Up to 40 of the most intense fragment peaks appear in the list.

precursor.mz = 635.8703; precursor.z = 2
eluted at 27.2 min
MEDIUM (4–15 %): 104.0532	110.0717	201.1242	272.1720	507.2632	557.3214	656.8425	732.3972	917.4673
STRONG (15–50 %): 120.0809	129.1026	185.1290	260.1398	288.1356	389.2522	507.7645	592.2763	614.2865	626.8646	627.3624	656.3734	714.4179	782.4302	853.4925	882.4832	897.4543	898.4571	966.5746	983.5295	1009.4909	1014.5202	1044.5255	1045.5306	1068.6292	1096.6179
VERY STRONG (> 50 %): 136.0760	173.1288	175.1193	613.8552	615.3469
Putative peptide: TWLRVPETIR
Estimated probability: 0.99
Modified residues: none; Formula: C58H95N17O15; Precursor mass error: +5.3 ppm; Explained intensity: 41%; Bond coverage: 6 of 9; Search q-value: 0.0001; Observed mass: 1269.726 Da; Order not shown by the fragments: T1-W2, L3-R4, P6-E7
Labelled peaks: 175.1193 y1; 260.1398 a2; 288.1356 b2; 389.2522 y3; 557.3214 b4; 615.3469 y5; 626.8646 parent-18(2+); 627.3624 parent-18(2+) isotope; 714.4179 y6; 853.4925 y7-17; 882.4832 b7; 966.5746 y8-17; 983.5295 b8; 1068.6292 a9; 1096.6179 b9

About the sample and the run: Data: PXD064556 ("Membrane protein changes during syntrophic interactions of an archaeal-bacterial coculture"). The study's record names Nitratidesulfovibrio vulgaris str. Hildenborough and Methanococcus maripaludis S2. Recorded for this sample: treatment: monoculture; material: whole cells; medium: CCMA medium, anaerobic, 37 °C; time: stationary phase. Digestion was done with trypsin. Data were collected with HCD fragmentation on Orbitrap Exploris 480.